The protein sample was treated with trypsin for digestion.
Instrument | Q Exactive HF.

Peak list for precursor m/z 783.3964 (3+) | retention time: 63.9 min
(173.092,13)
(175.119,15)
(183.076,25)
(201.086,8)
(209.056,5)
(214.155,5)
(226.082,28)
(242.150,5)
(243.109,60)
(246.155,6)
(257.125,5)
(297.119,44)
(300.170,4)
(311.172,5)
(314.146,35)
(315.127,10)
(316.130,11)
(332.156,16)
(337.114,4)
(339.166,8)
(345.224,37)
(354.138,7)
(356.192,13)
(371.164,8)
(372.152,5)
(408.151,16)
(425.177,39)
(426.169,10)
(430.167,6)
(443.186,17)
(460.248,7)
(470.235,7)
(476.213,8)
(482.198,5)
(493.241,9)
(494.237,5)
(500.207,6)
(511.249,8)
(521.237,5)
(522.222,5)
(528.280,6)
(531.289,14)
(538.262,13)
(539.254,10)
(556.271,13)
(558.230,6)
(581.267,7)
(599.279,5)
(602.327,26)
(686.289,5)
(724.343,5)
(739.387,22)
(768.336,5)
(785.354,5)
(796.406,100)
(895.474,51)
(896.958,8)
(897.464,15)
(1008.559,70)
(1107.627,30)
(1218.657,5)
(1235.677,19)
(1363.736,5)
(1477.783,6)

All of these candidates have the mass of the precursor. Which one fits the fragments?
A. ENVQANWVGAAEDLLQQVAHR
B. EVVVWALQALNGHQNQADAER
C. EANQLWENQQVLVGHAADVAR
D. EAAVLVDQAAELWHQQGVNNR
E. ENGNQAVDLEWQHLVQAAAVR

(C)

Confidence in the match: confident
Marked peaks: 175.119 [y1], 246.155 [y2], 345.224 [y3], 460.248 [y4], 531.289 [y5], 602.327 [y6], 739.387 [y7], 796.406 [y8], 895.474 [y9], 1008.559 [y10], 1107.627 [y11], 1235.677 [y12], 1363.736 [y13], 1477.783 [y14], 896.958 [y16 2+], 201.086 [b2], 315.127 [b3], 443.186 [b4], 556.271 [b5], 1218.657 [y12-NH3], 183.076 [b2-H2O], 297.119 [b3-H2O], 425.177 [b4-H2O], 538.262 [b5-H2O], 724.343 [b6-H2O], 173.092 [a2], 528.280 [a5], 214.155 [int(QL-CO)], 242.150 [int(QL)], 243.109 [int(NQ)], 257.125 [int(QQ)], 300.170 [int(LW)], 314.146 [int(ANQ)], 316.130 [int(WE)], 354.138 [int(ENQ-H2O)], 356.192 [int(NQL)], 371.164 [int(NQQ)], 372.152 [int(ENQ)], 470.235 [int(NQQV)], 500.207 [int(ENQQ)], 558.230 [int(WENQ)], 897.464 [y16 2+ iso1]